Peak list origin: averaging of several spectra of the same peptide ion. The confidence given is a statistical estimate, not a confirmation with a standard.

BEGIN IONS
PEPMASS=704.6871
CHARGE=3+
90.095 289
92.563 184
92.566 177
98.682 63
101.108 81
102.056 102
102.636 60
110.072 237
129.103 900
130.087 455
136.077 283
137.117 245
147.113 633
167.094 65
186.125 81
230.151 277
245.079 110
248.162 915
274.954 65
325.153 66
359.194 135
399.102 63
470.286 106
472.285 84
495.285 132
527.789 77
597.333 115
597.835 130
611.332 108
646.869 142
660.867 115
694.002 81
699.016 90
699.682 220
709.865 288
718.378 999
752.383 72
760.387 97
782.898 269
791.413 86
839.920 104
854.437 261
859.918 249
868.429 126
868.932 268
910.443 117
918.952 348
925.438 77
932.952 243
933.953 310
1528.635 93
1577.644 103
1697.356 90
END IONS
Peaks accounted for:
147.113,y1
248.162,y2
611.332,b10++
660.867,b11++
718.378,b12++
782.898,b13++
839.920,b14++
868.429,b15++
932.952,b16++
129.103,y1-H2O
130.087,y1-NH3
230.151,y2-H2O
359.194,y3-H2O
933.953,y16-H2O++
495.285,b4-NH3
709.865,b12-NH3++
859.918,b15-NH3++
699.016,parent-NH3+++
245.079,internal-DE
101.108,imm. K
102.056,imm. E
136.077,imm. Y
Candidate: RAQRPAKYSYVDENGETK (90%)
PTMs: none | Bond coverage: 8 of 17 | From protein: DNA-binding protein H-NS (hns, P0ACF8) | Protein positions: 90-107

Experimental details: Organism of origin: Escherichia coli. Peptides were fragmented with HCD.